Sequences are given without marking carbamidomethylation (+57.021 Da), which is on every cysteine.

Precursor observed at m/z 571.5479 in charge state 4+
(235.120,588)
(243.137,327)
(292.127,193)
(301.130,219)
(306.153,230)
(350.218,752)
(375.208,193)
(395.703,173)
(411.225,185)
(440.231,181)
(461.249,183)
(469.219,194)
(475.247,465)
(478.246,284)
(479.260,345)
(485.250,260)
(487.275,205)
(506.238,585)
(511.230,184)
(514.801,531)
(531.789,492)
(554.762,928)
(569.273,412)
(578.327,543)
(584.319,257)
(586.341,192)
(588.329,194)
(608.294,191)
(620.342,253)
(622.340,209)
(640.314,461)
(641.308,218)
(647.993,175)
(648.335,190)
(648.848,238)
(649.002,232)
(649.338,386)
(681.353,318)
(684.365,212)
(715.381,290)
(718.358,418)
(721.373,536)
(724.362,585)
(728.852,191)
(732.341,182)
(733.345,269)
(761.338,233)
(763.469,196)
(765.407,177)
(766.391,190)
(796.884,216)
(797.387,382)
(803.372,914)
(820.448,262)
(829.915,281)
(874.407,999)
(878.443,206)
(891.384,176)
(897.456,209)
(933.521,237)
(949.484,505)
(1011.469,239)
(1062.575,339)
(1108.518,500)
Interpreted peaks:
mz,ion
569.273,y5
640.314,y6
803.372,y7
874.407,y8
1011.469,y9
506.238,y9++
1108.518,y10
554.762,y10++
796.884,y14++
647.993,y17+++
1062.575,b9
531.789,b9++
588.329,b10++
292.127,YAG internal
306.153,PHA internal
350.218,VLH internal
469.219,PHAY internal
479.260,EVLH internal
485.250,HYAI internal
487.275,LHVH internal
797.387,y14++ M+1
Assignment: IEVLHVHYAIPHAYAGYMAK
Assignment confidence: fairly high, 90%
Next best: IDILHVHYAIPHAYAGYMAK (very low, 10%)
Calculated mass: 2282.1670 Da; Precursor error: -2.0 ppm; Explained intensity: 43%; Bond coverage: 9 of 19; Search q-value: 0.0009; Protein: GDP-mannose-dependent alpha-(1-6)-phosphatidylinositol monomannoside mannosyltransferase (pimB, A0A2N9PCX3); Position in protein: 85-104; Precursor neutral mass: 2282.162 Da; Order taken from the database: I1-V3, L4-V6, H7-A9, G16-K20

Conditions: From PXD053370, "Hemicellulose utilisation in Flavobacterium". organism=Flavobacterium sp. F52. Sample details: strain: DSM2064 (UW101); material: whole cells; medium: minimal A medium with glucose. The protease used was trypsin. The spectra were recorded on Orbitrap Fusion.